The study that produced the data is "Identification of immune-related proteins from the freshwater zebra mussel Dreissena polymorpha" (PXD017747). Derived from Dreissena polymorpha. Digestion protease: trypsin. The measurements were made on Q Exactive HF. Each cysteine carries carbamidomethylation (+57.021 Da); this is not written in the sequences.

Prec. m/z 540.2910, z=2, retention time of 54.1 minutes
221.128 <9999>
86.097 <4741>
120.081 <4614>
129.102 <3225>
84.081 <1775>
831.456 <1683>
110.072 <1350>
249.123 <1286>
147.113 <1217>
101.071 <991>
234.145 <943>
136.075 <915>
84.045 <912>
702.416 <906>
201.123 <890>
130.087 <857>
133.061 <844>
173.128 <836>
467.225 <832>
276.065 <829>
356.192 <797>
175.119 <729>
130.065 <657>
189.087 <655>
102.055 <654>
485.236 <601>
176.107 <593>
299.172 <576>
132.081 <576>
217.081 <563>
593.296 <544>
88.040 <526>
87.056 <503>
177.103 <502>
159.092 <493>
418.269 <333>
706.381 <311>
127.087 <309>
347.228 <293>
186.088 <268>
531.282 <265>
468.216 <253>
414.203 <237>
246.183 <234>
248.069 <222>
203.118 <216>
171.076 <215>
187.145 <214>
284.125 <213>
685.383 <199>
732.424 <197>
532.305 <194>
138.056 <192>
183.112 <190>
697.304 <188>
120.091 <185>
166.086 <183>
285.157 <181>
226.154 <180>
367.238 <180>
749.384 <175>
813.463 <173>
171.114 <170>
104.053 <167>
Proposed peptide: TFEGLNAISK (0.99)
Monoisotopic mass: 1078.5659 Da; Mass error: +1.5 ppm; Intensity explained: 70%; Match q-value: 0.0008; Protein's organism: Dreissena polymorpha; Neutral mass: 1078.567 Da
Annotated peaks: 221.13 a2, 86.10 imm. L/I, 120.08 imm. F, 129.10 y1-H2O, 84.08 imm. K-NH3, 831.46 y8, 249.12 b2, 147.11 y1, 234.15 y2, 84.05 imm. E-H2O, 702.42 y7, 201.12 int(IS), 130.09 y1-NH3, 173.13 int(IS-CO), 356.19 int(GLNA), 102.06 imm. E, 299.17 int(LNA), 87.06 imm. N, 418.27 y4, 347.23 y3, 186.09 int(NA), 531.28 parent-H2O++, 685.38 y7-NH3, 532.31 y5, 183.11 int(IS-H2O), 285.16 int(GLN), 171.11 int(GL)